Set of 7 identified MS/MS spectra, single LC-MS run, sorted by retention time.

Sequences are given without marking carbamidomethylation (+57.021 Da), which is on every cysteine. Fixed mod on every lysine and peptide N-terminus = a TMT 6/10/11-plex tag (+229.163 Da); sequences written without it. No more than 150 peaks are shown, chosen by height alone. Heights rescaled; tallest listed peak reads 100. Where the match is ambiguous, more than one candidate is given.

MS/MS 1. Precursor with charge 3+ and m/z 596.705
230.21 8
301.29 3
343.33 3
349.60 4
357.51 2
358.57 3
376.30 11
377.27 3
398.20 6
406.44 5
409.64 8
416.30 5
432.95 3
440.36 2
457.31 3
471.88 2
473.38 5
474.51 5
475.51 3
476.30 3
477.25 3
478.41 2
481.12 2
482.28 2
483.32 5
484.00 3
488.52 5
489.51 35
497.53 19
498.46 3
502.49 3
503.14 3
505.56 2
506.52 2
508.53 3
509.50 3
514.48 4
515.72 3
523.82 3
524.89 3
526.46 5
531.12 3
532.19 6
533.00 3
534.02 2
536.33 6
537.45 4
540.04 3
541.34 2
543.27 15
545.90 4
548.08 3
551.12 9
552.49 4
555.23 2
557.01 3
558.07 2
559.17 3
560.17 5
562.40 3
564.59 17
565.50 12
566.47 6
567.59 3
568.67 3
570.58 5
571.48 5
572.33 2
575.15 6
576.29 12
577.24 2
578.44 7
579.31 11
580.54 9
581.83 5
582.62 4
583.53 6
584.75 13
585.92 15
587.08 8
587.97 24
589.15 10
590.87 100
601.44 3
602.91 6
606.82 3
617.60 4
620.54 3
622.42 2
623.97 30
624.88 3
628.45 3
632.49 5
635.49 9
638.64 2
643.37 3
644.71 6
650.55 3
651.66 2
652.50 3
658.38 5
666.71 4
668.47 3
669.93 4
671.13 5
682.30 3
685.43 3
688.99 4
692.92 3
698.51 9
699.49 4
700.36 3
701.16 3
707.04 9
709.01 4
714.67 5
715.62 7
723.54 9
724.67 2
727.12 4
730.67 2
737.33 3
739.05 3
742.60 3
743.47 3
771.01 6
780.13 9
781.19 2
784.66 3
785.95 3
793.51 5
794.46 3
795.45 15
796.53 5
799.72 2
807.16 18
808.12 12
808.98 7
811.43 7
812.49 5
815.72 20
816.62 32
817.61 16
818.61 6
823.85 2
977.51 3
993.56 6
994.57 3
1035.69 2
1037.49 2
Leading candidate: ENQLKMLPK 90%
Calculated mass: 1787.0948 Da
Explained intensity: 13%
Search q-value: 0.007
Stretches of unproven order: E1-P8
Marked peaks: parent-H2O+++ 590.87, y1 376.30, b8++ 707.04, y1 M+1 377.27

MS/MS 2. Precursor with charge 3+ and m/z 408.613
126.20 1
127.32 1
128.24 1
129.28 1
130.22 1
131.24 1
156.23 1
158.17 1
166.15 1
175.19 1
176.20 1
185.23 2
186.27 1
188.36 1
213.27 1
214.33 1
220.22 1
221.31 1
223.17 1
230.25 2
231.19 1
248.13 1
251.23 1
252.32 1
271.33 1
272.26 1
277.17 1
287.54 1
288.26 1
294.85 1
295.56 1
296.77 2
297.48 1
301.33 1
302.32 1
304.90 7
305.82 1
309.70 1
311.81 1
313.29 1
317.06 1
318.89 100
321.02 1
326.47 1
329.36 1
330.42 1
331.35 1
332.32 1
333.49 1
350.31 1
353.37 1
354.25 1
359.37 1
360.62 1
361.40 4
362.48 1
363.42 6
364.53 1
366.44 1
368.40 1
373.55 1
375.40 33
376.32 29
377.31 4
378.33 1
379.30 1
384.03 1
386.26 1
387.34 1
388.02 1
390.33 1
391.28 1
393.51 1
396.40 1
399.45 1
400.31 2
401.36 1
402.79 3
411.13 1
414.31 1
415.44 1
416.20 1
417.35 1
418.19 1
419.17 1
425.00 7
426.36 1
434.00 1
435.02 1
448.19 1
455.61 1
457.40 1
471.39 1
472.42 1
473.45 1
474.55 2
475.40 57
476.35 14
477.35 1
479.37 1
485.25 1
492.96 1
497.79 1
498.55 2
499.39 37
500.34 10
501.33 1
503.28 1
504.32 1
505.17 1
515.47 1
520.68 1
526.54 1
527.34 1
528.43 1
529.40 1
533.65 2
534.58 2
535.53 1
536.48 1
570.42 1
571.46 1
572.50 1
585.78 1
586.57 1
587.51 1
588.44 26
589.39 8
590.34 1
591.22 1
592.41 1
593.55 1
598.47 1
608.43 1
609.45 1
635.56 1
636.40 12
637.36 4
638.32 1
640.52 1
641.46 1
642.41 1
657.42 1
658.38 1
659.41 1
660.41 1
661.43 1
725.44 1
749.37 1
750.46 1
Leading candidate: VAVHLVK 99%
Calculated mass: 1222.8167 Da
Explained intensity: 86%
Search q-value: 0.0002
Stretches of unproven order: V1-A2
Marked peaks: b4++ 318.89, y2 475.40, b3 499.39, b5++ 375.40, y1 376.32, y3 588.44, y2 M+1 476.35, b4 636.40, b3 M+1 500.34, y3 M+1 589.39, b6++ 425.00, y4++ 363.42, b4 M+1 637.36, y1 M+1 377.31, parent-H2O+++ 402.79, b2 400.31, b2 M+1 401.36

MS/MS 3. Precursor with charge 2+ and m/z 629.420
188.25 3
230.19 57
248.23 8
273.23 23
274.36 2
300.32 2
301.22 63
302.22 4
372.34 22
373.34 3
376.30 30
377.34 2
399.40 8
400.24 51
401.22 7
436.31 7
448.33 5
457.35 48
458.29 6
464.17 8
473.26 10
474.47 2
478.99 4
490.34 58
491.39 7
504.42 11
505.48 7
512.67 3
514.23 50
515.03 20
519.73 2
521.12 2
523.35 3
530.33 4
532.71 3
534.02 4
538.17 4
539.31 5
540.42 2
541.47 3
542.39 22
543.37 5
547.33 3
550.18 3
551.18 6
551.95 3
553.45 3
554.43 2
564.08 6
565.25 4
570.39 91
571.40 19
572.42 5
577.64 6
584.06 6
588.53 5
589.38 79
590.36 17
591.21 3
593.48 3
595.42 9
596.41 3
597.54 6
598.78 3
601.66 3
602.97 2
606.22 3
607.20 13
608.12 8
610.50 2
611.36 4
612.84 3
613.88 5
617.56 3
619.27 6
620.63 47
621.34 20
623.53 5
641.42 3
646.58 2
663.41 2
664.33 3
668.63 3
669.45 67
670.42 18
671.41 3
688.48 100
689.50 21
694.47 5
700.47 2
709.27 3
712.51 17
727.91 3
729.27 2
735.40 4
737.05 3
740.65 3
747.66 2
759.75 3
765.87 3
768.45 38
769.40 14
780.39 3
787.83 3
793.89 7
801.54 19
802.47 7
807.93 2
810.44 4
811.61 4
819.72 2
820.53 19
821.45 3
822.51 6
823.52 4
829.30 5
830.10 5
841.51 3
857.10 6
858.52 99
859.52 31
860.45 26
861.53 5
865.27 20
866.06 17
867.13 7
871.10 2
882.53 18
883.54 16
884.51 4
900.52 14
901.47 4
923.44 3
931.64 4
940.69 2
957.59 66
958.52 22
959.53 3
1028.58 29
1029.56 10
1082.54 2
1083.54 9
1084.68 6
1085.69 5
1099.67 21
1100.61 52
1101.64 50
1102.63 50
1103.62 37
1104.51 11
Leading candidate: LGGGVGVIK 95%
Calculated mass: 1256.8222 Da
Explained intensity: 27%
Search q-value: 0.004
Stretches of unproven order: L1-G2, V5-G6, V7-I8
Marked peaks: y7 858.52, y3-H2O 570.39, b2 400.24, b4 514.23, b3 457.35, parent-H2O++ 620.63, y7 M+1 859.52, y1 376.30, a2 372.34, y6 801.54, b6 670.42, b8 882.53, b5-H2O 595.42, y6 M+1 802.47, y7-NH3 841.51, b5-H2O M+1 596.41, b6 M+1 671.41, y1 M+1 377.34

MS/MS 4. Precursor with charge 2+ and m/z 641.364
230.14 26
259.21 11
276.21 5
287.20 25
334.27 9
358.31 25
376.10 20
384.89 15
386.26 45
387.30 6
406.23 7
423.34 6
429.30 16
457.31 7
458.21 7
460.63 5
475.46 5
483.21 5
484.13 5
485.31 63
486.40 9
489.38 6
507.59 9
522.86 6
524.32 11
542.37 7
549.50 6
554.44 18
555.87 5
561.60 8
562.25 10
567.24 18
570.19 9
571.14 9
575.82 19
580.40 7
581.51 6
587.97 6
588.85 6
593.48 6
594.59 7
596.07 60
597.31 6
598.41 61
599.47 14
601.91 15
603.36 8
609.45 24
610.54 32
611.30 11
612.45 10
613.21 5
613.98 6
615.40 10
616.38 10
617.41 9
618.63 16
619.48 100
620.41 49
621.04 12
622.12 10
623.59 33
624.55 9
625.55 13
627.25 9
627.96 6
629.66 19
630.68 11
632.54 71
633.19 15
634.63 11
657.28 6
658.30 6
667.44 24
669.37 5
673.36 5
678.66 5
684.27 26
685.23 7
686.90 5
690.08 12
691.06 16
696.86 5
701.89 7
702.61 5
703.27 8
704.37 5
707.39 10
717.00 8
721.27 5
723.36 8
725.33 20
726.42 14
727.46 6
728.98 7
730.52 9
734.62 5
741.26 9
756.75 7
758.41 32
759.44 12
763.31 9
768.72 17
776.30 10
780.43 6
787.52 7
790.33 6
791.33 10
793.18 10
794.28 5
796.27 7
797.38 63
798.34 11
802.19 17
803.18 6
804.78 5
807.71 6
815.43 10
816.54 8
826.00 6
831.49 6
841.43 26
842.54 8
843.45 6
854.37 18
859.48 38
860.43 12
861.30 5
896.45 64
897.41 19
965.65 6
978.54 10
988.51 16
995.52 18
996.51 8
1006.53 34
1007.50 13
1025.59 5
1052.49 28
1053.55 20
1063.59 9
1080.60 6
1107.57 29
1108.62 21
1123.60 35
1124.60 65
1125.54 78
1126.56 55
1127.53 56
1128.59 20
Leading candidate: GVVLCTFTR 99%
Calculated mass: 1280.7114 Da
Explained intensity: 35%
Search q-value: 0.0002
Stretches of unproven order: none
Marked peaks: parent-H2O++ 632.54, y7 896.45, y6 797.38, b3 485.31, b4 598.41, b2 386.26, b6 859.48, b7 1006.53, b5 758.41, b8 1107.57, b6-H2O 841.43, y5 684.27, a2 358.31, b1 287.20, b8 M+1 1108.62, y7 M+1 897.41, y8 995.52, b7-H2O 988.51, b4 M+1 599.47, b7 M+1 1007.50, b5 M+1 759.44, b6 M+1 860.43, y4 524.32, a1 259.21, y6 M+1 798.34, b3 M+1 486.40, y8 M+1 996.51, b6-H2O M+1 842.54, b4-H2O 580.40, y3-NH3 406.23, a3 457.31, y5 M+1 685.23, y3 423.34, a6 831.49, b2 M+1 387.30, y6-NH3 780.43, y2 276.21

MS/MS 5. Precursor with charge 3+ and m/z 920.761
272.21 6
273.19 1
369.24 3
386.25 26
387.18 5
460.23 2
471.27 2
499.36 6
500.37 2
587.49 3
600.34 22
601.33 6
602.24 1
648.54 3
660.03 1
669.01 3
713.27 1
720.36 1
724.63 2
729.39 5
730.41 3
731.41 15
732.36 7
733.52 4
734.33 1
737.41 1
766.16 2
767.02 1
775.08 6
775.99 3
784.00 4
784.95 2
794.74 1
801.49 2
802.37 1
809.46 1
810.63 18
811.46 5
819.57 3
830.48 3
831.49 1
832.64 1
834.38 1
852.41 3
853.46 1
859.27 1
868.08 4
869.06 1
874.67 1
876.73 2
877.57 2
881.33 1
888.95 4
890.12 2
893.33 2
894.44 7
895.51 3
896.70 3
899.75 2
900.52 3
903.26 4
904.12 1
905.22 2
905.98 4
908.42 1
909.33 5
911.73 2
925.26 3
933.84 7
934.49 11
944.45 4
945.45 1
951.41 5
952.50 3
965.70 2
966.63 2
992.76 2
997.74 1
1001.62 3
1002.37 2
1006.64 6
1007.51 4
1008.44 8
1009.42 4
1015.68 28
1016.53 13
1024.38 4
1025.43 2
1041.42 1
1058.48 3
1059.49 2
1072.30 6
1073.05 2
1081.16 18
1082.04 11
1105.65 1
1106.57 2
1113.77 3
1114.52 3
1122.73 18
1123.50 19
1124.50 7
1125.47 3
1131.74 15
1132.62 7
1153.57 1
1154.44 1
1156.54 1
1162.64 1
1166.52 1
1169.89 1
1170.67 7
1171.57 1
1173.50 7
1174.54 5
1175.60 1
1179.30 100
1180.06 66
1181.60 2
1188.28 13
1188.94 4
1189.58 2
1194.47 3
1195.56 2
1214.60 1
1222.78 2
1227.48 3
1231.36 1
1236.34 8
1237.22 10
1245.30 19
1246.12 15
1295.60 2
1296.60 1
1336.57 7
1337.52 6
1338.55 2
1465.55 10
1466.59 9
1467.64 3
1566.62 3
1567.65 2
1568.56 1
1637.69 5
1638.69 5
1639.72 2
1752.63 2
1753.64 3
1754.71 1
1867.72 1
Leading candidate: QLEETNNDYETADGGYMTLNPR 99%
Calculated mass: 2759.2547 Da
Explained intensity: 57%
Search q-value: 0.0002
Stretches of unproven order: Q1-E4, M17-T18, P21-R22
Marked peaks: b19-H2O++ 1179.30, b16++ 1015.68, y3 386.25, y5 or b3 600.34, b20++ 1245.30, y10 1123.50, b12-H2O++ 810.63, y19++ or b17++ 1081.16, b18-H2O++ 1122.73, b18++ 1131.74, y6 731.41, b19++ 1188.28, b10 1465.55, b10 M+1 1466.59, b20-H2O++ 1236.34, y9 1008.44, b9 1336.57, y7 894.44, y6 M+1 732.36, y10 M+1 1124.50, b8 1173.50, y2 272.21, y4 499.36, b9 M+1 1337.52, y3 M+1 387.18, b4 729.39, b12 M+1 1638.69, b12 1637.69, b8 M+1 1174.54, y8 951.41, b11++ 784.00, y9 M+1 1009.42, b6 944.45, y7 M+1 895.51, y8 M+1 952.50, b5 830.48, b7 1058.48, y11 1194.47, y12++ 648.54, b11 1566.62, y12 1295.60, y4 M+1 500.37, y11 M+1 1195.56, b11 M+1 1567.65, b7 M+1 1059.49, y12 M+1 1296.60, b6 M+1 945.45, b5 M+1 831.49

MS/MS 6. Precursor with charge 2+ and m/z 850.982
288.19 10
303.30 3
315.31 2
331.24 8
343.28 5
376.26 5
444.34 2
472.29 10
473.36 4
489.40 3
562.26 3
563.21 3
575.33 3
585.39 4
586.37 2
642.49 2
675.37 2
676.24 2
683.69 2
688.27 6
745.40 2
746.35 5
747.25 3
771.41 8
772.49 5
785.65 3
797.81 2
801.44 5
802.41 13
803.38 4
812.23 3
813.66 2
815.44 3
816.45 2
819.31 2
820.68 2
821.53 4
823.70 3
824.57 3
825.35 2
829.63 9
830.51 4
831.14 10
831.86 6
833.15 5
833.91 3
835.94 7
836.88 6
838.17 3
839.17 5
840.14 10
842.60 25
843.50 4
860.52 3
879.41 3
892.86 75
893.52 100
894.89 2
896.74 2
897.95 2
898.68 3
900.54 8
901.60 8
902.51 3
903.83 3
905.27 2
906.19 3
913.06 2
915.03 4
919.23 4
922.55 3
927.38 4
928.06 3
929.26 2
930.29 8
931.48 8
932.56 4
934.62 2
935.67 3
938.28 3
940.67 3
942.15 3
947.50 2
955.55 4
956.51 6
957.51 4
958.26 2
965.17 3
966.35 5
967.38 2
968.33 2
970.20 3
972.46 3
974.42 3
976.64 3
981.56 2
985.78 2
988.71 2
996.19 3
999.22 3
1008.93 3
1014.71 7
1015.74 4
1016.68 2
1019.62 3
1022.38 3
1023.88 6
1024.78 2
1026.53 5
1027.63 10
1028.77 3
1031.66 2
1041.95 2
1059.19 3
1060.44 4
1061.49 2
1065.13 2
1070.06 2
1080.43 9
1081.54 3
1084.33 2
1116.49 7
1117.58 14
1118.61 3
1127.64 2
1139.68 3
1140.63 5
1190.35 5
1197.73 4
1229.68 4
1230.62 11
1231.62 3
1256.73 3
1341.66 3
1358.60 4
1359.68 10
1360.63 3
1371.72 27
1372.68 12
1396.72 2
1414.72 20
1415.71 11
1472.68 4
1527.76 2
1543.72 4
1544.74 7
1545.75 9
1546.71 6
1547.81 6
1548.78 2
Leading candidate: LELGEALALGSGWR 90%
Calculated mass: 1699.9460 Da
Explained intensity: 10%
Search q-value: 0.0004
Stretches of unproven order: A6-L7, G10-R14
Marked peaks: b2 472.29, b5 771.41, y9 930.29, y11 1116.49, y7 746.35, b8 1026.53, b5 M+1 772.49, y13 1358.60, b7 955.55, b2 M+1 473.36, y12 1229.68, b3 585.39, b9 1139.68, y5 562.26, a1 315.31, b4 642.49, y6 675.37, a2 444.34

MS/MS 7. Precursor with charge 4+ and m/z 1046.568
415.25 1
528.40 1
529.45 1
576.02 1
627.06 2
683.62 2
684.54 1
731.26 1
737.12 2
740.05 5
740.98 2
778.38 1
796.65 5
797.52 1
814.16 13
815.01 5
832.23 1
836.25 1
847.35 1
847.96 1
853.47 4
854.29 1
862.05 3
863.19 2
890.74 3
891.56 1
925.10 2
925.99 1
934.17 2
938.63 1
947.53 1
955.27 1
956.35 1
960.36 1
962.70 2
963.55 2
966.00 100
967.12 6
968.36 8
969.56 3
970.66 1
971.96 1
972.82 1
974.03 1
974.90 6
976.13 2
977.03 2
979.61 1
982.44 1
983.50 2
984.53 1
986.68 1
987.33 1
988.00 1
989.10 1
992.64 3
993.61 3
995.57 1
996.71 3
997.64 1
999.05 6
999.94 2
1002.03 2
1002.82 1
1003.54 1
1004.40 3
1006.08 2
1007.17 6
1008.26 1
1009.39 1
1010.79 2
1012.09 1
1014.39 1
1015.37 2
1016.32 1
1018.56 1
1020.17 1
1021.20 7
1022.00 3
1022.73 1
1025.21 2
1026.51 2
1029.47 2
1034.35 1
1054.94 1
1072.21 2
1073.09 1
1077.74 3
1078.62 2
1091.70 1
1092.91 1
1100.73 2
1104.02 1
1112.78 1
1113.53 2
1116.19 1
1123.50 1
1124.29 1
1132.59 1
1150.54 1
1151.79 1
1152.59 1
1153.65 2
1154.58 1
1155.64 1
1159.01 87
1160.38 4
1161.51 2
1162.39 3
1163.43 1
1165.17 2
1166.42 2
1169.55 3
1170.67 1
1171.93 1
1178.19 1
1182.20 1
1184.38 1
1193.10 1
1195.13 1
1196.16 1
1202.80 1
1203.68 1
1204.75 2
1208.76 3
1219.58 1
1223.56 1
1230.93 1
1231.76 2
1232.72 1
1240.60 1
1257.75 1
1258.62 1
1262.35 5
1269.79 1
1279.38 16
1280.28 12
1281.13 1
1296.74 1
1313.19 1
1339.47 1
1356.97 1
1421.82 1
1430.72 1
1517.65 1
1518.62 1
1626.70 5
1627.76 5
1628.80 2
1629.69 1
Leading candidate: TLLEGPDPAELLLMGSYLGKPGPPQPAPAPEGQDLR 90%
Calculated mass: 4182.2441 Da
Explained intensity: 27%
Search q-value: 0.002
Stretches of unproven order: T1-S16, P21-R36
Marked peaks: y20++ 1159.01, b20++ 1279.38, y16++ or y7 814.16, y16 M+1 1627.76, y16 1626.70, y19++ 1077.74, y17++ 992.64, b18++ 1072.21

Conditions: Taxon: Homo sapiens. The sample: strain: OCI-AML3; material: cells. Digested with trypsin. Fragmentation mode: CID. Fragment tolerance: 0.5 m/z.